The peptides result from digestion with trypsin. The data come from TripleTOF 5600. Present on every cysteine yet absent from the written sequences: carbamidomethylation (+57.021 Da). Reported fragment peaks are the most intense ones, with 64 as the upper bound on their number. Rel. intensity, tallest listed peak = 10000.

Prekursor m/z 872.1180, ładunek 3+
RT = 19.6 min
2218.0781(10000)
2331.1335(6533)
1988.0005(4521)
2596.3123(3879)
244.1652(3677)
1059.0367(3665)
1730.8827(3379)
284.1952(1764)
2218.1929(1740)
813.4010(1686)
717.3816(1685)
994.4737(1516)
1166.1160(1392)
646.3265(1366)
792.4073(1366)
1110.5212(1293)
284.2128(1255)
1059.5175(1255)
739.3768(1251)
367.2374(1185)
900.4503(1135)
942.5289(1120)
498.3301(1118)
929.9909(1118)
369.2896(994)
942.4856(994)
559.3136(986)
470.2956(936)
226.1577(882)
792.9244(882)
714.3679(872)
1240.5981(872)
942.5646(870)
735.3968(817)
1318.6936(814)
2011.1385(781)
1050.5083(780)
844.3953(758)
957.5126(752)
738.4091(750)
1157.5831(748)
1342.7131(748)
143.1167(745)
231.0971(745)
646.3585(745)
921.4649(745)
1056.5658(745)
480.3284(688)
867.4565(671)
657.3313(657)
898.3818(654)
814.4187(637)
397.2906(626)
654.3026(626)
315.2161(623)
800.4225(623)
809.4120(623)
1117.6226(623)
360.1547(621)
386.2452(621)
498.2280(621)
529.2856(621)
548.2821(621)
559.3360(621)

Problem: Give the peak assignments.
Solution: 244.1652: y2, 559.3360: y5, 900.4503: y8, 1056.5658: y9, 735.3968: y12(2+), 792.4073: y13(2+), 1730.8827: y14, 1988.0005: y16, 994.4737: y16(2+), 2218.0781: y18, 2331.1335: y19, 284.1952: b3, 498.3301: b5, 226.1577: y2-H2O, 657.3313: y6-NH3, 921.4649: y15-NH3(2+), 1050.5083: y17-NH3(2+), 1157.5831: y19-NH3(2+), 738.4091: b7-H2O, 867.4565: b8-NH3, 143.1167: a2, 231.0971: internal-TE

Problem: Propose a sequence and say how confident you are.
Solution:
1) LGILTEEQFNQWVRPEDMLAPK (prob. 0.99)

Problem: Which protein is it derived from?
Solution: fumarate hydratase (A0A0K0ERT9), residues 465 to 486.

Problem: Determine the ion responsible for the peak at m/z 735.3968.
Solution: Peak at m/z 735.3968, assigned y12(2+): the last 12 residues (QWVRPEDMLAPK), charge 2+.